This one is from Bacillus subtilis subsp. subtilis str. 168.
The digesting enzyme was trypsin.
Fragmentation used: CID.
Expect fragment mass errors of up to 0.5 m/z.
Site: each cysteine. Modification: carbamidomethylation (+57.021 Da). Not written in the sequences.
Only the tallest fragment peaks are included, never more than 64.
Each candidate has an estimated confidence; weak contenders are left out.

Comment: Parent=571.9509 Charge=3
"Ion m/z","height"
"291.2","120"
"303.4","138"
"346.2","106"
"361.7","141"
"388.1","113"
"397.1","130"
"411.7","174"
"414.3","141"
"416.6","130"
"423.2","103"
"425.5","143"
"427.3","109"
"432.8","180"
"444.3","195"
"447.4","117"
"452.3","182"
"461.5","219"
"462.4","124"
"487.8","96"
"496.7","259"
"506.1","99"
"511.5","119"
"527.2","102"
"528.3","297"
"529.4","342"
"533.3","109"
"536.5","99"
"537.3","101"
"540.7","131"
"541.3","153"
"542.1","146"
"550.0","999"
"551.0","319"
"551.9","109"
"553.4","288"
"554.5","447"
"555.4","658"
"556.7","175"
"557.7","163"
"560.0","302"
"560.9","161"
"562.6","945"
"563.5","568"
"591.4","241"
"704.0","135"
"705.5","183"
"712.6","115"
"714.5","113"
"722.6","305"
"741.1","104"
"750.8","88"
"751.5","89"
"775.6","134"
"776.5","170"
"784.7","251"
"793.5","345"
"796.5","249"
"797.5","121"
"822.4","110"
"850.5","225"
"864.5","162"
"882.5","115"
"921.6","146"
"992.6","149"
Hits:
  VYRGMGSVAAMEK(carb)GSK | 0.90
Monoisotopic mass: 1712.8338 Da; Precursor error: -1.7 ppm; Cleavages seen: 9 of 15; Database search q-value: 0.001; From protein: Inosine-5'-monophosphate dehydrogenase (guaB, P21879); Taxon: Bacillus subtilis; Neutral mass: 1712.831 Da
Labelled peaks:
- y3+, 291.2
- y8++ or y13+++, 432.8
- y4-H2O+, 444.3
- b9++, 461.5
- b10++, 496.7
- y11++, 554.5
- b11++, 562.6
- y5+, 591.4
- b13++, 712.6
- y6+, 722.6
- b14++, 741.1
- b7+, 751.5
- b15++, 784.7
- y7+, 793.5
- b8+, 850.5
- y8+, 864.5
- b9+, 921.6
- b10+, 992.6